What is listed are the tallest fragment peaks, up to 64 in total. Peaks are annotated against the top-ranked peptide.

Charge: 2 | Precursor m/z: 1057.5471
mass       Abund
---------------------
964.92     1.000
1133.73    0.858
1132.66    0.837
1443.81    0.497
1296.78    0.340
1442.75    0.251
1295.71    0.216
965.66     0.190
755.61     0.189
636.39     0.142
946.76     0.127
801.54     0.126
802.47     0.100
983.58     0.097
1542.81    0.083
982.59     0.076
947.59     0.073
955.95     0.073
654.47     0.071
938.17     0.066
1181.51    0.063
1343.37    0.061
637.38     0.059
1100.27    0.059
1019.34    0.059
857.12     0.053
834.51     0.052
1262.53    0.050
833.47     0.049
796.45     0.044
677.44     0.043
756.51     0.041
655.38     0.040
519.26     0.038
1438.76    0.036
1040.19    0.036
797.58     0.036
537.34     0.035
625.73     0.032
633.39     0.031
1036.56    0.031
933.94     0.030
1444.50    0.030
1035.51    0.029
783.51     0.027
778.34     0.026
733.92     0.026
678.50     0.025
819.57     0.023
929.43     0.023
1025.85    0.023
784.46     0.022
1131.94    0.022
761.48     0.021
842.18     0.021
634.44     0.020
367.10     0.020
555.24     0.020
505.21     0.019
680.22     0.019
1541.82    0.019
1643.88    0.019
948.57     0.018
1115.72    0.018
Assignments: 505.21 = y2 +EK[TMT6plex]; 677.44 = y4 +AT; 833.47 = y6 +GV; 1035.51 = y8 +SD; 1132.66 = y9 +P; 1295.71 = y10 +Y; 1442.75 = y11 +F; 1541.82 = y12 +V; 964.92 = y16^2; 819.57 = b8; 982.59 = b9 +Y; 367.10 = b4-H2O; 555.24 = b6-H2O; 654.47 = b7-H2O; 801.54 = b8-H2O; 655.38 = b7-H2O M+1; 678.50 = y4 M+1
Match: SVPTSTVFYPSDGVATEK[TMT6plex]
Estimated probability: 99%
PTMs: a TMT 6/10/11-plex tag on K18; Molecular formula: C92[13C]4H149N20[15N]O32; Monoisotopic mass: 2113.0782 Da; Precursor mass error: +0.7 ppm; Matched intensity: 42%; Cleavages seen: 9 of 17; Source protein: Transketolase (TKT, P29401); Location: 439-456; Observed mass: 2113.080 Da; Residues the ladder does not order: S1-V2, P3-T6, S11-D12, G13-V14, A15-T16, E17-K18

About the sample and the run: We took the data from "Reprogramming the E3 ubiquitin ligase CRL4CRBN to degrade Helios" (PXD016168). The biological source of the sample is Homo sapiens. Urea lysis, reduction/alkylation, methanol/chloroform precipitation, LysC/trypsin digestion, TMT 11-plex labelling, high-pH reversed-phase fractionation into 24 pooled fractions; nanoLC 190 min gradient on Orbitrap Fusion Lumos. Experimental condition: run type: fraction series; strain: Jurkat; material: cells; health: T-cell acute lymphoblastic leukemia cell line; time: 4 hours; tmt channels: vehicle (DMSO) x3, ALV1 1 µM, ALV2 1 µM; fraction: 19. Enzyme: trypsin. Spectra from Orbitrap Fusion Lumos, fragmentation method CID. Fragment tolerance: 0.5 m/z.